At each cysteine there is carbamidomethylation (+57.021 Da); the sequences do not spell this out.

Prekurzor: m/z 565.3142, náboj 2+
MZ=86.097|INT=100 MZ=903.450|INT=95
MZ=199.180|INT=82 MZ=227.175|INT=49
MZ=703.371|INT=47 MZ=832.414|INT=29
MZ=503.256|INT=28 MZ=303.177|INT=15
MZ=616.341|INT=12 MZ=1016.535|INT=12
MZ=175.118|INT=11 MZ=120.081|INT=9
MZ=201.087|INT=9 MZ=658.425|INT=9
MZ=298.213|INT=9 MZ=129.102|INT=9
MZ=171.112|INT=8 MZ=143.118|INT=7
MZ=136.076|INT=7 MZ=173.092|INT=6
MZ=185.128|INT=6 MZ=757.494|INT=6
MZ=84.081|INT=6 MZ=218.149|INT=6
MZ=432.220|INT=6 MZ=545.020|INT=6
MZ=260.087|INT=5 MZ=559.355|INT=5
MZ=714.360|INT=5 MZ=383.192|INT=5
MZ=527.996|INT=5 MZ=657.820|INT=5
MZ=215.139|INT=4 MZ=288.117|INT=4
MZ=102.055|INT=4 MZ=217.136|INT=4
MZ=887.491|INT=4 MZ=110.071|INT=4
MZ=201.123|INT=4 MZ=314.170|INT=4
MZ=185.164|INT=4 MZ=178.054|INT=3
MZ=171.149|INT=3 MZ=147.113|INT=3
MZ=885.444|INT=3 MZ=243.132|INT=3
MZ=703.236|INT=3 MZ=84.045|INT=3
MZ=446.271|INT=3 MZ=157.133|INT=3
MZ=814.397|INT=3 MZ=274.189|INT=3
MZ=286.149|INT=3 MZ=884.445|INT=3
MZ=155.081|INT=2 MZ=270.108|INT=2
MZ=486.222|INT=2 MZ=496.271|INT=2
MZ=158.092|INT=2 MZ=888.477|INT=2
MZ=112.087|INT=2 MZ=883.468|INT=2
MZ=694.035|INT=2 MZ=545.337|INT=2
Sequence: LLAESIAEGAR (very strong, 99%)
Elemental formula: C48H84N14O17; Mass error: -0.0 ppm; Share of listed intensity explained: 78%; Bonds covered: 9 of 10; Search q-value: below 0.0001; Protein match: Oxidoreductase associated to oxygen stress (BATR1942_02110, A0ABN3Z628); Residues: 16-26
Peak identities:
MZ=86.097|INT=100(L/I immonium) MZ=903.450|INT=95(y9)
MZ=199.180|INT=82(a2) MZ=227.175|INT=49(b2)
MZ=703.371|INT=47(y7) MZ=832.414|INT=29(y8)
MZ=503.256|INT=28(y5) MZ=303.177|INT=15(y3)
MZ=616.341|INT=12(y6) MZ=1016.535|INT=12(y10)
MZ=175.118|INT=11(y1) MZ=120.081|INT=9(unassigned)
MZ=201.087|INT=9(int AE) MZ=658.425|INT=9(unassigned)
MZ=298.213|INT=9(b3) MZ=129.102|INT=9(unassigned)
MZ=171.112|INT=8(unassigned) MZ=143.118|INT=7(unassigned)
MZ=136.076|INT=7(unassigned) MZ=173.092|INT=6(int AE-CO)
MZ=185.128|INT=6(int LA) MZ=757.494|INT=6(unassigned)
MZ=84.081|INT=6(unassigned) MZ=218.149|INT=6(unassigned)
MZ=432.220|INT=6(y4) MZ=545.020|INT=6(unassigned)
MZ=260.087|INT=5(unassigned) MZ=559.355|INT=5(unassigned)
MZ=714.360|INT=5(unassigned) MZ=383.192|INT=5(unassigned)
MZ=527.996|INT=5(unassigned) MZ=657.820|INT=5(unassigned)
MZ=215.139|INT=4(unassigned) MZ=288.117|INT=4(int AES)
MZ=102.055|INT=4(E immonium) MZ=217.136|INT=4(unassigned)
MZ=887.491|INT=4(unassigned) MZ=110.071|INT=4(unassigned)
MZ=201.123|INT=4(int SI) MZ=314.170|INT=4(int LAE)
MZ=185.164|INT=4(unassigned) MZ=178.054|INT=3(unassigned)
MZ=171.149|INT=3(unassigned) MZ=147.113|INT=3(unassigned)
MZ=885.444|INT=3(y9-H2O) MZ=243.132|INT=3(unassigned)
MZ=703.236|INT=3(unassigned) MZ=84.045|INT=3(E-H2O immonium)
MZ=446.271|INT=3(unassigned) MZ=157.133|INT=3(int LA-CO)
MZ=814.397|INT=3(y8-H2O) MZ=274.189|INT=3(unassigned)
MZ=286.149|INT=3(y3-NH3) MZ=884.445|INT=3(unassigned)
MZ=155.081|INT=2(unassigned) MZ=270.108|INT=2(int AES-H2O)
MZ=486.222|INT=2(unassigned) MZ=496.271|INT=2(b5-H2O)
MZ=158.092|INT=2(y1-NH3) MZ=888.477|INT=2(unassigned)
MZ=112.087|INT=2(R-NH3 immonium) MZ=883.468|INT=2(unassigned)
MZ=694.035|INT=2(unassigned) MZ=545.337|INT=2(unassigned)

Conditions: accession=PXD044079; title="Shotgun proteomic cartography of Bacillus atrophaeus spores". The material is from Bacillus atrophaeus ATCC 9372. Sample details: strain: ATCC 9372; material: spores; extract: SDS-PAGE single band, trypsin digest. The sample was digested using trypsin. The measurements were made on Q Exactive HF.